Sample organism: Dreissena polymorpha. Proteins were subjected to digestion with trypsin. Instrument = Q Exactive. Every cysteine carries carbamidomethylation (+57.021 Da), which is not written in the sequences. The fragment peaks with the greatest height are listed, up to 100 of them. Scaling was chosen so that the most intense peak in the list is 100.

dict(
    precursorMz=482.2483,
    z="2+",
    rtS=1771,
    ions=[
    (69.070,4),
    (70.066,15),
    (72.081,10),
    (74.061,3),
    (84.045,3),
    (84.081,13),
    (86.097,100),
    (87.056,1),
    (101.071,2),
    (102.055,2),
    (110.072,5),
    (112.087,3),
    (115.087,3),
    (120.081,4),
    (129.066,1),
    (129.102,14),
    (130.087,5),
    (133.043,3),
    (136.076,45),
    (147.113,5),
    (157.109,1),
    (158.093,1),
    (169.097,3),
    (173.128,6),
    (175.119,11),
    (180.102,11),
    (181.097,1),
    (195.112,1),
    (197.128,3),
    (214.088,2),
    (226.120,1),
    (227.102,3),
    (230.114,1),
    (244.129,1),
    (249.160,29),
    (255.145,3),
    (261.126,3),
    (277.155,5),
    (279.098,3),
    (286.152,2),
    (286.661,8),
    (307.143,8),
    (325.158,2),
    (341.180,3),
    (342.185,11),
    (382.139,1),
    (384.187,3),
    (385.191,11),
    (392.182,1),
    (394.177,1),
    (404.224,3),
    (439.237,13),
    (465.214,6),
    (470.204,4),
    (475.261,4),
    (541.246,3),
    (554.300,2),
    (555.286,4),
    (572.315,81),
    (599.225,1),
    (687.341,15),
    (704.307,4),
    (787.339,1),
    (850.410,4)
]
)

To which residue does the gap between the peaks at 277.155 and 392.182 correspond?
With a residue mass of 115.027, aspartate (D) matches the gap of 115.027.

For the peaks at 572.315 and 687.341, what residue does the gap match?
The spacing comes out at 115.026. That corresponds to aspartate (D), residue mass 115.027.

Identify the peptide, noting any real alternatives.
{"IYDPATQR": "99%"}

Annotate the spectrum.
175.119: y1, 404.224: y3, 475.261: y4, 572.315: y5, 286.661: y5^2, 687.341: y6, 850.410: y7, 277.155: b2, 392.182: b3, 157.109: y1-H2O, 158.093: y1-NH3, 286.152: y2-NH3, 554.300: y5-H2O, 555.286: y5-NH3, 249.160: a2, 169.097: internal PA, 230.114: internal TQ, 279.098: internal YD, 70.066: immonium P, 74.061: immonium T, 84.045: immonium Q-NH3, 86.097: immonium L/I, 101.071: immonium Q, 112.087: immonium R-NH3, 136.076: immonium Y